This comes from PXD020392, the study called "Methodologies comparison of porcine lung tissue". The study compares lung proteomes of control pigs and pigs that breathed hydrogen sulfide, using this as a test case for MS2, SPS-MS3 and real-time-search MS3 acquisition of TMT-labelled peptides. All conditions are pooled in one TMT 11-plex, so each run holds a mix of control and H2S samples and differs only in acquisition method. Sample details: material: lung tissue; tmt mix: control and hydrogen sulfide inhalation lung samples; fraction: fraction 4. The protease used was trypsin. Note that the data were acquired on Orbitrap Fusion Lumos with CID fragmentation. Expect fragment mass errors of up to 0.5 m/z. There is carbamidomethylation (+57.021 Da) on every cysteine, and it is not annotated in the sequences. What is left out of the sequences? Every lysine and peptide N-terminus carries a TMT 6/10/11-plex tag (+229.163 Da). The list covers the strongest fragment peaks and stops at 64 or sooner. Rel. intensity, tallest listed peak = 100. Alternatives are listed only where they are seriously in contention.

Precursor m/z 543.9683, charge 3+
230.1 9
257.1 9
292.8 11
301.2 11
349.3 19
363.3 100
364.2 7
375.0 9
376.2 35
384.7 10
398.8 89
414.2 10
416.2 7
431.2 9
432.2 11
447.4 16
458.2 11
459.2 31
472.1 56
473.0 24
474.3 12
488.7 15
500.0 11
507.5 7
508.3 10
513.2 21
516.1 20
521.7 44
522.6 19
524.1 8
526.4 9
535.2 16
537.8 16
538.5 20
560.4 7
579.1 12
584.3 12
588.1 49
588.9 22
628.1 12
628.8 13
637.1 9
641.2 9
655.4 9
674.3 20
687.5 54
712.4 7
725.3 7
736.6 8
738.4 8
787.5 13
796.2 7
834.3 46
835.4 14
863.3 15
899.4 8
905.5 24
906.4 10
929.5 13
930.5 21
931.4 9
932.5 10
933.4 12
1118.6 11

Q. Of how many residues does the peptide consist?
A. A total of 12 residues.

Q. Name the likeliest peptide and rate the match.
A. {"QTEHAFVNVLSR": "firm"}

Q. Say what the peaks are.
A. 363.3 = b4(2+) | 398.8 = b5(2+) | 472.1 = b6(2+) | 687.5 = y6 | 588.1 = y5 or b3 | 834.3 = y7 | 521.7 = y9(2+) or b7(2+) | 459.2 = b2 | 905.5 = y8 | 835.4 = y7 iso1 | 474.3 = y4 | 579.1 = b8(2+) | 906.4 = y8 iso1 | 375.0 = y3 | 637.1 = y11(2+) | 431.2 = a2 | 725.3 = b4 | 796.2 = b5 | 560.4 = a3